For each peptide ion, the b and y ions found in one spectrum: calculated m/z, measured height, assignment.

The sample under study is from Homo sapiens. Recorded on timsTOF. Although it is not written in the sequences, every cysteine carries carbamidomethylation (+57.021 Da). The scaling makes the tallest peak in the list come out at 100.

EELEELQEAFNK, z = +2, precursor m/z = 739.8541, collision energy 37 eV
259.092/49 <b(2)>
372.177/100 <b(3)>
408.224/67 <y(3)>
479.261/21 <y(4)>
608.304/20 <y(5)>
630.262/73 <b(5)>
736.362/42 <y(6)>
743.346/42 <b(6)>
849.446/57 <y(7)>
871.404/50 <b(7)>
978.489/36 <y(8)>
1000.447/60 <b(8)>
1071.484/7 <b(9)>
1107.532/82 <y(9)>
1220.616/67 <y(10)>

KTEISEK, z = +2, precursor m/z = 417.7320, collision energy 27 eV
230.150/14 <b(2)>
276.155/20 <y(2)>
359.193/13 <b(3)>
363.187/30 <y(3)>
472.277/19 <b(4)>
476.271/13 <y(4)>
605.314/15 <y(5)>
688.351/7 <b(6)>
706.362/100 <y(6)>

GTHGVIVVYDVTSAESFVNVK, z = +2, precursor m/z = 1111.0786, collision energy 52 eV
353.157/41 <b(4)>
452.225/57 <b(5)>
459.293/100 <y(4)>
565.309/58 <b(6)>
664.378/52 <b(7)>
693.393/43 <y(6)>
763.446/80 <b(8)>
893.473/39 <y(8)>
926.509/43 <b(9)>
1041.536/20 <b(10)>
1081.552/39 <y(10)>
1180.621/52 <y(11)>
1399.722/15 <b(14)>
1557.780/19 <y(14)>

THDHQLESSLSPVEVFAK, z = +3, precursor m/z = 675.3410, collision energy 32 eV
310.133/65 <b(5)++>
395.229/69 <y(7)++>
431.196/100 <b(7)++>
438.745/49 <y(8)++>
464.287/65 <y(4)>
474.712/52 <b(8)++>
491.200/52 <b(4)>
518.228/61 <b(9)++>
618.286/44 <b(11)++>
619.258/64 <b(5)>
666.813/15 <b(12)++>
692.398/63 <y(6)>
732.342/38 <b(6)>
789.451/38 <y(7)>
861.385/26 <b(7)>
876.483/68 <y(8)>
948.417/16 <b(8)>
989.567/44 <y(9)>
1035.449/7 <b(9)>
1076.599/20 <y(10)>
1148.533/41 <b(10)>
1163.631/34 <y(11)>